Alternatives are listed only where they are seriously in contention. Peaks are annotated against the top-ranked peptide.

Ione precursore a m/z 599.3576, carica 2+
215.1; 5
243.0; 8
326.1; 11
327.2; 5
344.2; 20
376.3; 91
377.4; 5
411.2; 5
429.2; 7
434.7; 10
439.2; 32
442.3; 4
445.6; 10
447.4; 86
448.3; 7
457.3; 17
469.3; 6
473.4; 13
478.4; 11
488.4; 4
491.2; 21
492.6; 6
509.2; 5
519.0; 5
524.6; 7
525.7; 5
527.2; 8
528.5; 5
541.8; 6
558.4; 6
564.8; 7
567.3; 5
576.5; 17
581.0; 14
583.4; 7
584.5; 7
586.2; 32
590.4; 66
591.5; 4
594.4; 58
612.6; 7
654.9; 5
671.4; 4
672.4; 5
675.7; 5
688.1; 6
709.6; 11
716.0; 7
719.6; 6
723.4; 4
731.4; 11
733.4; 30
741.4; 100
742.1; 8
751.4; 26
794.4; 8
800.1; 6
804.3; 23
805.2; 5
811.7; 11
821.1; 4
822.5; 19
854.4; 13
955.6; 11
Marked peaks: 741.4 y4, 376.3 y1, 447.4 y2, 590.4 prec-18^2, 594.4 y3, 733.4 b6-18, 751.4 b6, 344.2 b3, 822.5 b7, 457.3 b4, 854.4 y5, 478.4 y6^2, 955.6 y6, 326.1 b3-18, 243.0 b2, 448.3 y2 iso1, 215.1 a2, 377.4 y1 iso1
Peptide: LETIFFAK[+229.1629] (almost certain)
Molecular formula: C56[13C]4H93N10[15N]O14; Theoretical neutral mass: 1196.7008 Da; Bonds covered: 6 of 7; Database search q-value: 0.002; From protein: Ubiquitin carboxyl-terminal hydrolase isozyme L5 (Uchl5, Q9WUP7); Position in protein: 74-81; Observed mass: 1196.701 Da

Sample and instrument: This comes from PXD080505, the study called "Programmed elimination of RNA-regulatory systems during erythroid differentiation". The study covers Homo sapiens and Mus musculus. The digest was prepared with trypsin. MS2 fragmentation method: CID. The fragment scans are low resolution (about ±0.5 m/z).